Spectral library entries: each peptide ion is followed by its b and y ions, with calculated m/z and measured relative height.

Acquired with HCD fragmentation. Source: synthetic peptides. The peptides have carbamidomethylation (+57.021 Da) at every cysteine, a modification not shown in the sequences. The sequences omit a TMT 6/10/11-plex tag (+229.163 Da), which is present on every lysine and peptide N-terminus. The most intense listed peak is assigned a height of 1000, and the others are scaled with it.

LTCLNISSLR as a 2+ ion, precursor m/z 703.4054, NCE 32
```text
[175.12,540] y1
[288.20,50] y2
[343.25,420] b1
[375.24,50] y3
[444.30,150] b2
[462.27,90] y4
[575.35,60] y5
[604.33,250] b3
[689.39,170] y6
[717.42,210] b4
[802.48,150] y7
[831.46,630] b5
[944.54,320] b6
[962.51,340] y8
[1031.58,290] b7
[1063.56,1000] y9
[1118.61,280] b8
[1231.69,240] b9
```

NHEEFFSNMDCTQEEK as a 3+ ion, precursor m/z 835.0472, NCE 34
```text
[241.14,60] b2++
[305.66,250] b3++
[344.21,120] b1
[370.18,1000] b4++
[376.28,640] y1
[432.24,20] y5++
[443.72,930] b5++
[481.27,270] b2
[505.32,820] y2
[517.25,320] b6++
[560.77,240] b7++
[610.31,320] b3
[617.79,250] b8++
[634.36,850] y3
[683.31,160] b9++
[739.36,650] b4
[740.82,200] b10++
[762.42,470] y4
[863.47,460] y5
[871.36,30] b12++
[886.43,560] b5
[1023.50,240] y6
[1033.49,330] b6
[1120.53,150] b7
[1138.52,350] y7
[1234.57,150] b8
[1269.57,70] y8
[1365.61,60] b9
[1383.61,60] y9
[1470.64,30] y10
[1480.64,100] b10
```

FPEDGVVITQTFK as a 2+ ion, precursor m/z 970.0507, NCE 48
```text
[376.28,460] y1
[377.24,1000] b1
[474.29,40] b2
[523.34,250] y2
[603.33,70] b3
[624.39,170] y3
[718.36,380] b4
[752.45,40] y4
[775.38,340] b5
[853.50,60] y5
[874.45,210] b6
[966.58,40] y6
[973.52,70] b7
[1065.65,10] y7
[1086.60,20] b8
```

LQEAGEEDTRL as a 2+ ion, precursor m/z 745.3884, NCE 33
```text
[132.10,10] y1
[343.25,110] b1
[389.25,1000] y3
[471.31,80] b2
[504.28,30] y4
[600.36,150] b3
[633.32,40] y5
[671.39,90] b4
[679.84,160] b10++
[819.38,30] y7
[857.46,100] b6
[890.42,70] y8
[986.50,80] b7
[1019.46,30] y9
[1101.53,690] b8
[1147.52,80] y10
```

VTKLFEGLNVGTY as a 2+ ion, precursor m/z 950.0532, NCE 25
```text
[283.13,10] y2
[329.24,40] b1
[340.15,20] y3
[439.22,20] y4
[553.26,30] y5
[588.87,110] b6++
[617.38,20] b7++
[673.93,140] b8++
[723.37,20] y7
[730.95,500] b9++
[780.48,1000] b10++
[787.54,20] b3
[808.99,400] b11++
[852.41,10] y8
[859.52,620] b12++
[900.63,20] b4
[1047.70,40] b5
[1176.74,60] b6
[1233.76,20] b7
[1346.84,60] b8
[1460.89,20] b9
```

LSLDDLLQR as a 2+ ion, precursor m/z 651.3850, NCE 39
```text
[175.12,540] y1
[303.18,70] y2
[343.25,280] b1
[416.26,60] y3
[430.29,150] b2
[529.35,900] y4
[543.37,90] b3
[644.37,520] y5
[658.40,390] b4
[759.40,60] y6
[773.42,1000] b5
[872.48,60] y7
[886.51,380] b6
[959.52,250] y8
[999.59,180] b7
```

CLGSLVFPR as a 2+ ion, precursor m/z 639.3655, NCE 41
```text
[175.12,360] y1
[272.17,430] y2
[390.20,500] b1
[419.24,150] y3
[503.28,160] b2
[518.31,80] y4
[560.31,240] b3
[631.39,60] y5
[647.34,980] b4
[718.42,60] y6
[760.42,1000] b5
[775.45,220] y7
[859.49,530] b6
[888.53,220] y8
[1006.56,80] b7
```

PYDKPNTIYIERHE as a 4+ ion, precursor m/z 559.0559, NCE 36
```text
[148.06,40] y1
[285.12,50] y2
[342.18,40] y5++
[423.71,100] y6++
[441.22,60] y3
[480.25,20] y7++
[481.79,1000] b4++
[490.29,40] b2
[530.32,130] b5++
[570.26,230] y4
[587.34,490] b6++
[605.31,150] b3
[637.86,650] b7++
[650.37,30] b12+++
[683.35,280] y5
[694.40,170] b8++
[696.05,10] b13+++
[775.93,50] b9++
[846.41,590] y6
[959.49,40] y7
[1060.54,10] y8
```

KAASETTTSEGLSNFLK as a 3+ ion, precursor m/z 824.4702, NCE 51
```text
[294.22,230] b1++
[329.74,280] b2++
[365.25,430] b3++
[376.28,1000] y1
[408.77,410] b4++
[473.29,850] b5++
[489.36,460] y2
[523.82,350] b6++
[574.34,150] b7++
[587.43,470] b1
[624.86,60] b8++
[636.43,120] y3
[658.47,230] b2
[729.50,160] b3
[750.47,50] y4
[816.53,100] b4
[837.50,50] y5
[945.58,150] b5
[1046.62,40] b6
```

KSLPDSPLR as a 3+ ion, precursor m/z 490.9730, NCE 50
```text
[175.12,1000] y1
[288.20,40] y2
[294.22,140] b1++
[337.73,310] b2++
[385.26,140] y3
[394.28,340] b3++
[442.80,20] b4++
[472.29,740] y4
[500.32,620] b5++
[543.83,40] b6++
[587.31,60] y5
[587.43,100] b1
[674.46,70] b2
[684.37,120] y6
[787.54,30] b3
[797.45,20] y7
[884.48,40] y8
[999.62,20] b5
```

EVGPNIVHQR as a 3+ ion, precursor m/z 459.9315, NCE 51
```text
[175.12,380] y1
[220.62,60] y3++
[303.18,150] y2
[359.21,1000] b1
[440.24,160] y3
[458.28,430] b2
[515.30,710] b3
[539.30,90] y4
[612.36,20] b4
[652.39,20] y5
[726.40,100] b5
[766.43,10] y6
```